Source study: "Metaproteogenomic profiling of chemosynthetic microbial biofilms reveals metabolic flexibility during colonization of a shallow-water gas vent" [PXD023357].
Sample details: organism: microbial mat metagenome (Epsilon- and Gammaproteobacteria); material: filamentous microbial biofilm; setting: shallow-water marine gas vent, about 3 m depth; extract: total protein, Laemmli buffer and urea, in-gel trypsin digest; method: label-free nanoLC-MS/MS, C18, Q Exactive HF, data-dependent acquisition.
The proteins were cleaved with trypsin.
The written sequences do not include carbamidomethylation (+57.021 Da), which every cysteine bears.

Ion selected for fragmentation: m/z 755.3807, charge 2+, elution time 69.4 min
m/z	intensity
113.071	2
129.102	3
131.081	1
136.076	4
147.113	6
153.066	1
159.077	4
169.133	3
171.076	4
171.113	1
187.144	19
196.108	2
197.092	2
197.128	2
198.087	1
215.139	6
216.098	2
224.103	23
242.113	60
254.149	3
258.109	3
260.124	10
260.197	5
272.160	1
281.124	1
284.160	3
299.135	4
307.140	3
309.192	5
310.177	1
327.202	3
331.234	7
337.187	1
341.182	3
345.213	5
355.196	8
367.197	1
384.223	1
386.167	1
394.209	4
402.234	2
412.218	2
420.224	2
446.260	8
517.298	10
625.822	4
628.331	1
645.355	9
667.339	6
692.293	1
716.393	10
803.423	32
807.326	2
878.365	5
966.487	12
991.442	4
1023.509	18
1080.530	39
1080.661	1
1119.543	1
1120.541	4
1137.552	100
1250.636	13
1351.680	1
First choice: ASTLGGGYSAQADALK
Estimated probability: 99%
Modifications: none
Theoretical neutral mass: 1508.7471 Da
Intensity explained: 81%
Bond coverage: 14 of 15
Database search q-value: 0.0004
Neutral mass: 1508.747 Da
Order taken from the database: A1-S2
Assigned peaks: y1-H2O = 129.102; a2 = 131.081; immonium Y = 136.076; y1 = 147.113; b2 = 159.077; internal-LG = 171.113; internal-TL-CO = 187.144; internal-TL-H2O = 197.128; internal-TL = 215.139; b3-H2O = 242.113; internal-TLG-H2O = 254.149; internal-ADA = 258.109; b3 = 260.124; y2 = 260.197; internal-TLG = 272.160; y3 = 331.234; b4-H2O = 355.196; internal-AQAD = 386.167; b5-H2O = 412.218; y4 = 446.260; y5 = 517.298; y13++ = 625.822; y6-NH3 = 628.331; y6 = 645.355; y14-H2O++ = 667.339; y7 = 716.393; y8 = 803.423; y9 = 966.487; y10 = 1023.509; y11 = 1080.530; y12-H2O = 1119.543; y12 = 1137.552; y13 = 1250.636; y14 = 1351.680